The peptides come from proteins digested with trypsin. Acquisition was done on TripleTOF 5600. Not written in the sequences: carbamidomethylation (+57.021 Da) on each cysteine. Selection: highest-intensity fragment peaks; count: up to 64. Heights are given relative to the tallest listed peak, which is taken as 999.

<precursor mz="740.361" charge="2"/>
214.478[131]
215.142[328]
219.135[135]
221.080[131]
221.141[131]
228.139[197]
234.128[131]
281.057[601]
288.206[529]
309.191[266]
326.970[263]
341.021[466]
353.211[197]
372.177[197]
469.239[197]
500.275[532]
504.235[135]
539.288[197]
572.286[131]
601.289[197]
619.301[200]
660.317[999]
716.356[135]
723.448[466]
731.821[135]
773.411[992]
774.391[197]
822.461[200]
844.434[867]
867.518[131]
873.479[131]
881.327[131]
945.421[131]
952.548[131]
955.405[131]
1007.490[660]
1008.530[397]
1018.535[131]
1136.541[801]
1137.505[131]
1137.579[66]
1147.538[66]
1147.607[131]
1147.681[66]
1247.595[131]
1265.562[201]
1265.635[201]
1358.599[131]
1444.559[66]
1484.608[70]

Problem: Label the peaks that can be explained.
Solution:
b2 215.142
y2 288.206
int(LEE) 372.177
y4 500.275
y5 660.317
y6 773.411
y7 844.434
y8 1007.490
y9 1136.541
y10-18 1247.595
y10 1265.562

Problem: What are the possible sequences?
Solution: TLEEYAICPDLR
Probability: 99%

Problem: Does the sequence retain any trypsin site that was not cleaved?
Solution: Missed cleavages: none.

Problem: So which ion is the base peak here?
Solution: m/z 660.317 is labelled y5, which refers to the last 5 residues (CPDLR), charge 1+.

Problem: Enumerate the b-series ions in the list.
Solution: b2.

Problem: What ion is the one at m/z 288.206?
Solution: The ion at m/z 288.206 is y2, corresponding to the last 2 residues (LR), charge 1+.